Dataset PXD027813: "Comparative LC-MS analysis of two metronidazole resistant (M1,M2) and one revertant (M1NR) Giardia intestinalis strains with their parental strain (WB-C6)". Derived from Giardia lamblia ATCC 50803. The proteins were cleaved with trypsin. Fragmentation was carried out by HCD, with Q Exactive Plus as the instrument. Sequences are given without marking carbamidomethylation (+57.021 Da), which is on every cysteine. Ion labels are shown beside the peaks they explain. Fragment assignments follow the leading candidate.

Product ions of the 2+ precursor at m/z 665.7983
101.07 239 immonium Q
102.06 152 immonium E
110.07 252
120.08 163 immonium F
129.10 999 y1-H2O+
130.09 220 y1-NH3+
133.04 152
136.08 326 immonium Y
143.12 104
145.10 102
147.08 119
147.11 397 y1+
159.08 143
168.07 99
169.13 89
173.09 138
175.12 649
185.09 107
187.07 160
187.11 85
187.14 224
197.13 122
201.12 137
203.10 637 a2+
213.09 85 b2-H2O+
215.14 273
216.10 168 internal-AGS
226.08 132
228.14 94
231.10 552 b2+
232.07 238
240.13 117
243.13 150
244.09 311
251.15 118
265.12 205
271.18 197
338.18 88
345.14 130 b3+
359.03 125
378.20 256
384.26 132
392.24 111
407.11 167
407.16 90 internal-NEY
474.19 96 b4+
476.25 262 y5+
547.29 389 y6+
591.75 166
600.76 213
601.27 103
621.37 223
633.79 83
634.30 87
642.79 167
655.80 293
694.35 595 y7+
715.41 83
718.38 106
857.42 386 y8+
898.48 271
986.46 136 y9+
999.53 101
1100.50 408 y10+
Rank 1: TENEYFAGSGQK (confidence 0.99)
Matched intensity: 47% | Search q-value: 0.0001 | Species: Giardia intestinalis | Neutral mass: 1329.582 Da | Order taken from the database: T1-E2, G8-Q11